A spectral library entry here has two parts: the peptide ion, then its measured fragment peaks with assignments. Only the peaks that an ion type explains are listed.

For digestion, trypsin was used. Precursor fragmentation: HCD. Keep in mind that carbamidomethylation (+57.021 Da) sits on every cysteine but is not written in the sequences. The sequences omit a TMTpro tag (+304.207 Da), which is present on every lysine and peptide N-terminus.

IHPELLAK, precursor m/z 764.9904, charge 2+
110.072 / 0.118 imm H
227.103 / 0.072 int. PE
235.119 / 0.108 int. HP
305.215 / 0.337 whole tag
340.187 / 0.105 int. PEL
390.304 / 0.413 a1
418.299 / 1.000 b1
451.320 / 0.471 y1
522.358 / 0.351 y2
527.363 / 0.298 a2
547.338 / 0.140 y7-H2O++
555.358 / 0.833 b2
635.442 / 0.216 y3
748.526 / 0.195 y4
781.453 / 0.172 b4
866.538 / 0.064 a5
877.568 / 0.103 y5
894.538 / 0.157 b5
974.621 / 0.859 y6
1007.622 / 0.171 b6
1078.659 / 0.125 b7
1093.670 / 0.113 y7-H2O
1111.681 / 0.193 y7
Est. probability: 99%

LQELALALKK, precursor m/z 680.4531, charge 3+
101.071 / 0.231 imm Q
305.214 / 0.568 whole tag
390.304 / 0.286 a1
418.299 / 0.896 b1
451.320 / 1.000 y1
546.358 / 0.237 b2
675.400 / 0.427 b3
788.484 / 0.326 b4
859.523 / 0.469 b5
972.607 / 0.306 b6
996.707 / 0.176 y3
1043.645 / 0.297 b7
1067.748 / 0.199 y4
Est. probability: 99%

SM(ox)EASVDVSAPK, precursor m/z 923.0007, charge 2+
305.215 / 0.125 whole tag
364.252 / 0.047 a1
392.247 / 0.122 b1
451.320 / 0.100 y1
548.373 / 1.000 y2
604.327 / 0.092 b3-CH4SO
619.410 / 0.173 y3
668.326 / 0.058 b3
675.364 / 0.089 b4-CH4SO
706.442 / 0.209 y4
739.361 / 0.066 b4
762.396 / 0.086 b5-CH4SO
805.510 / 0.154 y5
826.393 / 0.058 b5
861.466 / 0.069 b6-CH4SO
891.001 / 0.463 p-CH4SO++
920.538 / 0.091 y6
925.464 / 0.054 b6
976.492 / 0.274 b7-CH4SO
1040.490 / 0.139 b7
1075.560 / 0.130 b8-CH4SO
1106.641 / 0.056 y8
1139.559 / 0.071 b8
1162.592 / 0.128 b9-CH4SO
1226.592 / 0.052 b9
1233.630 / 0.110 b10-CH4SO
Est. probability: 99%

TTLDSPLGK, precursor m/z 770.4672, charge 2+
305.215 / 0.635 whole tag
406.263 / 0.413 b1
451.320 / 0.702 y1
507.310 / 0.268 b2
508.342 / 0.604 y2
620.394 / 0.196 b3
718.479 / 0.775 y4
735.421 / 1.000 b4
761.466 / 0.181 p-H2O++
805.511 / 0.820 y5
822.453 / 0.481 b5
920.537 / 0.264 y6
1032.590 / 0.231 b7
1089.612 / 0.227 b8
1134.670 / 0.157 y8
Est. probability: 99%

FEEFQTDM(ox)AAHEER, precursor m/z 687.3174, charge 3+
101.071 / 0.192 imm Q
102.055 / 0.162 imm E
110.072 / 0.255 imm H
120.081 / 1.000 imm F
175.119 / 0.213 y1
276.135 / 0.060 int. FQ
285.635 / 0.081 y4++
304.162 / 0.225 y2
305.215 / 0.158 whole tag
433.205 / 0.141 y3
452.283 / 0.246 b1
570.264 / 0.256 y4
581.326 / 0.356 b2
641.301 / 0.260 y5
682.374 / 0.124 a3
710.369 / 0.958 b3
712.338 / 0.232 y6
795.375 / 0.228 y7-CH4SO
829.442 / 0.116 a4
857.437 / 0.299 b4
859.374 / 0.057 y7
910.402 / 0.204 y8-CH4SO
974.401 / 0.048 y8
985.496 / 0.087 b5
1011.450 / 0.283 y9-CH4SO
1075.448 / 0.066 y9
1139.510 / 0.052 y10-CH4SO
Est. probability: 99%